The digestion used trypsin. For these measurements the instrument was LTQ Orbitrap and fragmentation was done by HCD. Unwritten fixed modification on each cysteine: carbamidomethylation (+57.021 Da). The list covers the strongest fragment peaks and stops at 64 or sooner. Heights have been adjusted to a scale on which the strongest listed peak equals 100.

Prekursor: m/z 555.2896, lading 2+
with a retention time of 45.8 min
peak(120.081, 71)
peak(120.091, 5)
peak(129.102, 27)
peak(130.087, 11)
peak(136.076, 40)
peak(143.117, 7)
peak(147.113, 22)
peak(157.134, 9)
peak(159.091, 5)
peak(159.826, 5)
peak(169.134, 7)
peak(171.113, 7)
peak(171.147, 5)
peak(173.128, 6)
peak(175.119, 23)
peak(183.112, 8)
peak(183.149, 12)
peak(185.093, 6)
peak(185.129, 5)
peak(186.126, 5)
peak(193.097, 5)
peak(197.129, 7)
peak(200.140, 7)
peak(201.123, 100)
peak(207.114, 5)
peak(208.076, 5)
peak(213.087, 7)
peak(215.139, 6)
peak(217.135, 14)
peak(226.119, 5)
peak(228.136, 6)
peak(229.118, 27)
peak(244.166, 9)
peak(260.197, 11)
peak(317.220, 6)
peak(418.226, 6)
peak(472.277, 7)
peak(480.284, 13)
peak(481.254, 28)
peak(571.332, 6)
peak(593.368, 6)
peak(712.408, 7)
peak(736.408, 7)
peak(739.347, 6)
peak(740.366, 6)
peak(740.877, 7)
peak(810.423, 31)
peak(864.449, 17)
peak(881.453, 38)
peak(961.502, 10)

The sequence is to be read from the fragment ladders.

With a charge of 2+, the precursor at m/z 555.2896 amounts to 1108.565 Da as a neutral molecule.

y ladder, read from the C-terminal end, beginning with water plus a proton (19.018):
y1 147.113: +128.095 = K
y2 260.197: +113.084 = L/I
y3 317.220: +57.023 = G
y4 480.284: +163.064 = Y
y5 593.368: +113.084 = L/I
y7 810.423: +217.055 = a gap that fits C(+57.02) + G (order open)
y8 881.453: +71.030 = A
MH+ exceeds the last y ion by 228.12, corresponding to a gap that fits D + L/I, or E + V (order open)

Partial sequence: <228.12>A<217.055>LYGLK. I and L are not distinguished.

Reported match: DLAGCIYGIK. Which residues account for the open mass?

DL accounts for the 228.12 gap (calc. 228.111).
GC[+57.0215] accounts for the 217.055 gap (calc. 217.052).
Whole peptide: calculated 1108.559 Da, measured 1108.565.

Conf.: almost certain
Peaks accounted for: 129.102 (y1-H2O), 130.087 (y1-NH3), 136.076 (Y immonium), 143.117 (internal-GI-CO), 147.113 (y1), 157.134 (internal-LA-CO), 171.113 (internal-GI), 185.129 (internal-LA), 201.123 (a2), 229.118 (b2), 260.197 (y2), 317.220 (y3), 480.284 (y4), 593.368 (y5), 810.423 (y7), 881.453 (y8)